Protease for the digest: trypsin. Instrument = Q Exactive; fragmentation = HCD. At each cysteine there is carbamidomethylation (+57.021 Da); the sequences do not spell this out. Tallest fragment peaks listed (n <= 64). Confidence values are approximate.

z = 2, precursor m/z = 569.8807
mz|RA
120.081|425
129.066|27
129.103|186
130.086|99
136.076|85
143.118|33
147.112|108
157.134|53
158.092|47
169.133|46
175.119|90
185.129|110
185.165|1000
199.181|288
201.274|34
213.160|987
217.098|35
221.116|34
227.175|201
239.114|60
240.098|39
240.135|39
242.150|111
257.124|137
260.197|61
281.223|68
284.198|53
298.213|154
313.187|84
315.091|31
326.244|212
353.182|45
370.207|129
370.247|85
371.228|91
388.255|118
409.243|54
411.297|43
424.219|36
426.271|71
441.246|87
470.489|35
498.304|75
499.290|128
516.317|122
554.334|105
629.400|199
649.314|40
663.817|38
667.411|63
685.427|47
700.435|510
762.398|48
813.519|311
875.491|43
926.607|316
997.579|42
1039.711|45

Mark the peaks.
129.103 (y1-H2O), 130.086 (y1-NH3), 147.112 (y1), 157.134 (internal-LA-CO), 185.129 (internal-LA), 185.165 (a2), 199.181 (internal-LL-CO), 213.160 (b2), 227.175 (internal-LL), 242.150 (internal-LQ), 257.124 (internal-QQ), 260.197 (y2), 298.213 (internal-LLA), 313.187 (internal-ALQ), 326.244 (b3), 370.207 (internal-LQQ), 370.247 (y3-H2O), 371.228 (y3-NH3), 388.255 (y3), 411.297 (internal-LLLA), 426.271 (internal-LALQ), 441.246 (internal-ALQQ), 498.304 (y4-H2O), 499.290 (y4-NH3), 516.317 (y4), 629.400 (y5), 700.435 (y6), 813.519 (y7), 926.607 (y8)

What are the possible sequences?
VLLLALQQLK 99%